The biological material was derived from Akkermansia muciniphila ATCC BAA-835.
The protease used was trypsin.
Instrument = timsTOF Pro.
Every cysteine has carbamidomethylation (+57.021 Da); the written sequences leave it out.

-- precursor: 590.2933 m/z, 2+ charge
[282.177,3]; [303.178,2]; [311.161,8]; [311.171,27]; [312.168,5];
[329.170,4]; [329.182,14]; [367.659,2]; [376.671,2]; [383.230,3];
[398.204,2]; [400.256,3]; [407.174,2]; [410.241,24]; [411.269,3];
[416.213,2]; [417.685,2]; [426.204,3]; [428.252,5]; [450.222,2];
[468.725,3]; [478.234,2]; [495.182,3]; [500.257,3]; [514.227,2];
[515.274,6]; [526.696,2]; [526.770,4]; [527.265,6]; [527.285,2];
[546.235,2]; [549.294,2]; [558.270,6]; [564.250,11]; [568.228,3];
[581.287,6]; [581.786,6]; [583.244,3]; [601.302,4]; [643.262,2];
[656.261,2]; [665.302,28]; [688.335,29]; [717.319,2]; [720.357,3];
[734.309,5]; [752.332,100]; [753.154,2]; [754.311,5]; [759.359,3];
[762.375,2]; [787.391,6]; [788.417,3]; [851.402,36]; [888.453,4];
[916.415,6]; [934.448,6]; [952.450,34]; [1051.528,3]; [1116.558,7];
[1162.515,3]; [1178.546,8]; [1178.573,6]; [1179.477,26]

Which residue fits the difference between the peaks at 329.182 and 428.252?
The residue matching the gap of 99.070 is valine (V), residue mass 99.068.

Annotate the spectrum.
y3 +AGR (303.18), y5 +NM[Oxidation] (564.25), y6 +T (665.30), y7 +S (752.33), y7++ (376.67), y8 +V (851.40), y8++ (426.20), y9 +T (952.45), y10 +V (1051.53), b4 (329.18), b5 +V (428.25), b6 +S (515.27), y5-CH4SO (500.26), y6-CH4SO (601.30), y7-CH4SO (688.34), y8-NH3++ (417.69), y9-CH4SO (888.45), y9-H2O (934.45), b4-H2O (311.17), b5-H2O (410.24), a5 (400.26), precursor-H2O++ (581.29), precursor-NH3++ (581.79)

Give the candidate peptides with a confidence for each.
GAVTVSTNM[Oxidation]AGR, 99%

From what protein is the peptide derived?
Protein translocase subunit SecA (secA, B2UPV6), residues 671 to 682.

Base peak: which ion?
The m/z 752.332 peak is y7, meaning the last 7 residues (STNMAGR), charge 1+.

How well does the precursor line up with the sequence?
m/z calculated: 590.2930. Resulting error: +0.6 ppm.

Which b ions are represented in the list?
b4, b5 and b6.